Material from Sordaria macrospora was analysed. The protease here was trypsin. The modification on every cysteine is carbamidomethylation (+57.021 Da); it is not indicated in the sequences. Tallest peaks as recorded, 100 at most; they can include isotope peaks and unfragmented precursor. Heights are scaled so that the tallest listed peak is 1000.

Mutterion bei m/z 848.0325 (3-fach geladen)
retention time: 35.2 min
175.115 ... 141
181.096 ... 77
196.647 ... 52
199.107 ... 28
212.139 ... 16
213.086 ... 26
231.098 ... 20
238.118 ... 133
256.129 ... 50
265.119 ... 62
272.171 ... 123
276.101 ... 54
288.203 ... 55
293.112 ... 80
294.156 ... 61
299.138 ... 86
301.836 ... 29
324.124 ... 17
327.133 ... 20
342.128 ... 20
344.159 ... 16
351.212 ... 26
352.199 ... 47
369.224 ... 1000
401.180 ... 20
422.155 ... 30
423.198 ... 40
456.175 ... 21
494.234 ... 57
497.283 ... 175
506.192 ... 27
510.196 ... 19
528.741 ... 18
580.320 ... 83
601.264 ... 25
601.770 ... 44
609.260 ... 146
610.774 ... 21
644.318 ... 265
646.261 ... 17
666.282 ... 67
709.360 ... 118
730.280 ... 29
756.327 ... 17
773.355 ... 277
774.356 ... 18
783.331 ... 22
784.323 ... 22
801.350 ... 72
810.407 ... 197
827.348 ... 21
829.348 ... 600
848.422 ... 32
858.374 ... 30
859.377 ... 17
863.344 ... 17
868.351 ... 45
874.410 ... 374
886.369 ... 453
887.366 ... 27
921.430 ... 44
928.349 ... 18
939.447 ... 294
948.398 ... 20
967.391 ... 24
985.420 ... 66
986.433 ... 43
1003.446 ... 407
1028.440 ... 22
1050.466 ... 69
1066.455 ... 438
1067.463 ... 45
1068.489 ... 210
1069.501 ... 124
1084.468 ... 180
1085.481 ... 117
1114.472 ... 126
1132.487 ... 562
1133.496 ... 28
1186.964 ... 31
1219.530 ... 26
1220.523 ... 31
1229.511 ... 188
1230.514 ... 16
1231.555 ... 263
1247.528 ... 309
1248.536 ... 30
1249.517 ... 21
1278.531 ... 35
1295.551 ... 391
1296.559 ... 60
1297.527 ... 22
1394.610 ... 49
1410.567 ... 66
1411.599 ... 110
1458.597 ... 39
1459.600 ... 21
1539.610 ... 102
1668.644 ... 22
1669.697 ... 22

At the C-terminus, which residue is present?
Arginine, R.

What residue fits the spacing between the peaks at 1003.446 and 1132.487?
That is a gap of 129.041, so it matches glutamate (E) (residue mass 129.043).

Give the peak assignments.
y1 +R at 175.115; y2 +P at 272.171; y3 +P at 369.224; y4 +Q at 497.283; y5 +M(+15.99) at 644.318; y6 +E at 773.355; y7 +T at 874.410; y8 +E at 1003.446; y9 +E at 1132.487; y10 +Y at 1295.551; b3 +VGH at 294.156; b4 +E at 423.198; b5 +A at 494.234; b6 +D at 609.260; b7 +G at 666.282; b8 +Y at 829.348; b9 +G at 886.369; b11 +PT at 1084.468; b12 +Y at 1247.528; y3-H2O at 351.212; y3-NH3 at 352.199; y5-CH4SO at 580.320; y6-CH4SO at 709.360; y6-NH3 at 756.327; y7-CH4SO at 810.407; y8-CH4SO at 939.447; y9-CH4SO at 1068.489; y9-H2O at 1114.472; y10-CH4SO at 1231.555; y10-NH3 at 1278.531; b9-H2O at 868.351; b11-H2O at 1066.455; b12-H2O at 1229.511; a8 at 801.350; a9 at 858.374; a12 at 1219.530; internal-PT-H2O at 181.096; internal-PT at 199.107; internal-ET-H2O at 213.086; internal-ET at 231.098; internal-GPT-H2O at 238.118; internal-GPT at 256.129; internal-TY at 265.119; internal-M(+15.99)Q at 276.101; internal-YE at 293.112; internal-YY-CO at 299.138; internal-YY at 327.133; internal-YEE at 422.155; internal-YYE at 456.175; internal-TEM(+15.99)Q at 506.192; y6 M+1 at 774.356; a9 M+1 at 859.377; b9 M+1 at 887.366; b11-H2O M+1 at 1067.463; y9-CH4SO M+1 at 1069.501; y9 M+1 at 1133.496; a12 M+1 at 1220.523; b12-H2O M+1 at 1230.514; b12 M+1 at 1248.536; y10 M+1 at 1296.559

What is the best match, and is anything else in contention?
VGHEADGYGPTYYEETEM(+15.99)QPPR, 99%

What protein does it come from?
Acid phosphatase-like protein (SMACR_00998, A0A8S8ZP76), residues 114 to 135.